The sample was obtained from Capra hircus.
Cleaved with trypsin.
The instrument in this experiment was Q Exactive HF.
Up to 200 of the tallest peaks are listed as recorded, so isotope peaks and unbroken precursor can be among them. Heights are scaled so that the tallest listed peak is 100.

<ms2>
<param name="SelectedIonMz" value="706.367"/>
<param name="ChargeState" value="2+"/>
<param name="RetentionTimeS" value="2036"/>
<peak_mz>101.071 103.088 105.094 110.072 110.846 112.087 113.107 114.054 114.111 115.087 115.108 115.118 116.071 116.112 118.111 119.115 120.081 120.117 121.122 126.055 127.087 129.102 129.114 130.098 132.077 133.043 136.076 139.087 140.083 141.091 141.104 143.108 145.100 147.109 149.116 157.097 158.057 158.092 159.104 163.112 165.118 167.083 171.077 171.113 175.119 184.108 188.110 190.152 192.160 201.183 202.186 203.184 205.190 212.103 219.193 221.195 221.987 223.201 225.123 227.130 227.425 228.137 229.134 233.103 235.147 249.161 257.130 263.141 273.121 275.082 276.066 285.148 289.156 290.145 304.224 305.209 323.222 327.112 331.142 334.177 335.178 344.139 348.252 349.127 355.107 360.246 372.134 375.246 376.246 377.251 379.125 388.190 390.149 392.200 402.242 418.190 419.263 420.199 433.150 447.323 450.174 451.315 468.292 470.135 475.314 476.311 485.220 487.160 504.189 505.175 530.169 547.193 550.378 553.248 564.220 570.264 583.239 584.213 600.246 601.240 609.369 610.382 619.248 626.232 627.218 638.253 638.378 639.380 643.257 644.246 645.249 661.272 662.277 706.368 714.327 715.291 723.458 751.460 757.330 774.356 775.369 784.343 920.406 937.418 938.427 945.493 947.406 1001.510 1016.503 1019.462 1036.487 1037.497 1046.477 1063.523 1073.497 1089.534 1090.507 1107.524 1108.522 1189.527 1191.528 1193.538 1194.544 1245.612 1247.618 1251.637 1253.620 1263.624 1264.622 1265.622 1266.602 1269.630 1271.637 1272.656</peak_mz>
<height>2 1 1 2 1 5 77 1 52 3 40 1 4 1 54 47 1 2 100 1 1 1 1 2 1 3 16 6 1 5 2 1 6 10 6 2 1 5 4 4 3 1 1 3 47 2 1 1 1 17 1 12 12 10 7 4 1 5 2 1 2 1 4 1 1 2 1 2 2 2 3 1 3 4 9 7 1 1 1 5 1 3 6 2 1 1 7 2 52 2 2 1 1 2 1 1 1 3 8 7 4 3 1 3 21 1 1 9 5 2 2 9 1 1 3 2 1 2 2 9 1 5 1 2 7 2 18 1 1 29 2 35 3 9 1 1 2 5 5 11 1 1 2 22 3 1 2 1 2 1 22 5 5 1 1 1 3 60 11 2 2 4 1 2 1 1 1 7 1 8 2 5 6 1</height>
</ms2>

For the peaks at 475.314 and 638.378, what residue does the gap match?
The gap amounts to 163.064; the matching residue is tyrosine (Y) at residue mass 163.063.

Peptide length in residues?
The peptide has 9 residues.

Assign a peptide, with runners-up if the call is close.
(+304.21)-AVYLPNC(+57.02)DR
How sure: firm, 99%
Other contenders: none

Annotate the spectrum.
imm(R-NH3)	112.087
reporter ion	113.107
reporter ion	114.111
reporter ion	115.108
reporter ion	115.118
reporter ion	116.112
reporter ion	118.111
reporter ion	119.115
reporter ion	120.117
reporter ion	121.122
imm(R)	129.114
imm(C(cam))	133.043
imm(Y)	136.076
y1-NH3	158.092
y1	175.119
int. PN-CO	184.108
int. PN	212.103
int. VY	263.141
y2-NH3	273.121
int. NC(+57.02)	275.082
int. C(+57.02)D	276.066
y2	290.145
y5++	331.142
a1	348.252
int. PNC(+57.02)	372.134
b1	376.246
b1 isotope	377.251
y3-NH3	433.150
a2	447.323
y3	450.174
b2	475.314
int. LPNC(+57.02)	485.220
int. PNC(+57.02)D	487.160
y4-NH3	547.193
y4	564.220
a3	610.382
b3	638.378
b3 isotope	639.380
y5-H2O	643.257
y5-NH3	644.246
y5-NH3 isotope	645.249
y5	661.272
y5 isotope	662.277
p++	706.368
b4	751.460
y6-NH3	757.330
y6	774.356
y7-NH3	920.406
y7	937.418
y7 isotope	938.427
y8-NH3	1019.462
y8	1036.487
y8 isotope	1037.497

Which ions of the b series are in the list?
b1, b2, b3 and b4.

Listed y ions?
y1, y2, y3, y4, y5, y6, y7 and y8.

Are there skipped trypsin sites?
No missed cleavages.